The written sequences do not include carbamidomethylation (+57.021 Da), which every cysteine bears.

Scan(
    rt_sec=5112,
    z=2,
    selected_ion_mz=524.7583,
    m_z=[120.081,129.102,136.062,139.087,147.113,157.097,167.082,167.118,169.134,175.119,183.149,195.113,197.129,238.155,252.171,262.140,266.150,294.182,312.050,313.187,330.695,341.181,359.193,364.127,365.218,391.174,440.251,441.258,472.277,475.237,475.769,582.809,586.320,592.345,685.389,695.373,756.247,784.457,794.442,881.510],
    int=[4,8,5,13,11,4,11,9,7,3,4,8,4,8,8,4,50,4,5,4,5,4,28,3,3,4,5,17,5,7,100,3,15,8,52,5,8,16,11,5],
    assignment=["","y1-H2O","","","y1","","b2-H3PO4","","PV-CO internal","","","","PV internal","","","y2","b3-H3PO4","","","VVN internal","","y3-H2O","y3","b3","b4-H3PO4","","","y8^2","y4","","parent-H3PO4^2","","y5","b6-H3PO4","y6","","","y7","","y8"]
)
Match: S[+79.9663]PVVNLPDK
Assignment confidence: 0.99
Modifications: phosphorylation on S1 | Calculated monoisotopic mass: 1047.5002 Da | Error: +1.8 ppm | Intensity explained: 74% | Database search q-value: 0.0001 | From protein: Aprataxin and PNK-like factor (Aplf, Q9D842) | Residues: 131-139 | Residues the ladder does not order: none

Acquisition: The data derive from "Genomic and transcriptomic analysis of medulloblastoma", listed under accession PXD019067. Organism of origin: Mus musculus. The study asks how loss of the nuclear-envelope phosphatase CTDNEP1 drives MYC-amplified medulloblastoma. Label-free phosphoproteomics compared primary cerebellar neural progenitor cells from Ctdnep1 conditional knockout mice with control mice to find candidate CTDNEP1 substrates. Sample conditions: material: cerebellar neural progenitor cells (primary culture); extract: phosphopeptides. Digestion protease: trypsin. Note that the instrument was LTQ Orbitrap Elite.